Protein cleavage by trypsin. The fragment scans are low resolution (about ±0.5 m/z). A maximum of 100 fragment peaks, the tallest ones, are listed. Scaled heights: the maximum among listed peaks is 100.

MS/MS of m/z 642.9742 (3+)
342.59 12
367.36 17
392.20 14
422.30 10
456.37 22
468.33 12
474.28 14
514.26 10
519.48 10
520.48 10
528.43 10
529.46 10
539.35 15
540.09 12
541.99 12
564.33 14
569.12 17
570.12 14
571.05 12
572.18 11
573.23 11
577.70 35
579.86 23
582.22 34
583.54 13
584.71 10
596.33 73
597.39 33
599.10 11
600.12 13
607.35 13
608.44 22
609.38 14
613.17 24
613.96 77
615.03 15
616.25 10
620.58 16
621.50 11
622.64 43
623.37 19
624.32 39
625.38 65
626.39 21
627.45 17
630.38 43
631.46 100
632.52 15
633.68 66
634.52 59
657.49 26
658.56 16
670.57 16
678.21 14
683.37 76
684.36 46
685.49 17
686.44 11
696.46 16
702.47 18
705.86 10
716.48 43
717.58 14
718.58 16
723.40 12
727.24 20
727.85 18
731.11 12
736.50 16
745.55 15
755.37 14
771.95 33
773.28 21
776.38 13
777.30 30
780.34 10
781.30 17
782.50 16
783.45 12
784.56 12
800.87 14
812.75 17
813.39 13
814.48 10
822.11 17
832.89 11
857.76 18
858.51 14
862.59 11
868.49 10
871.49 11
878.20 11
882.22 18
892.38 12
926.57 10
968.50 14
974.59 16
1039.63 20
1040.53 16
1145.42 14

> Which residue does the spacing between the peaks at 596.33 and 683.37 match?
Gap of 87.04 observed, consistent with residue mass 87.03 for serine (S).

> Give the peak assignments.
367.36 [y3+], 468.33 [y4+], 539.35 [y5+], 596.33 [y6+], 683.37 [y7+], 968.50 [y10+], 577.70 [y11++], 878.20 [y17++], 474.28 [b5+], 702.47 [b7+], 773.28 [b8+], 1145.42 [b11+], 622.64 [b12++], 771.95 [b16-H2O++], 597.39 [y6+ iso1]

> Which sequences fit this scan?
GDTTVDLAWDAVSGATGYK (confident, 99%)

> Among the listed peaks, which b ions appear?
b5, b7, b8, b11 and b12.

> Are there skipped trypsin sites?
None present.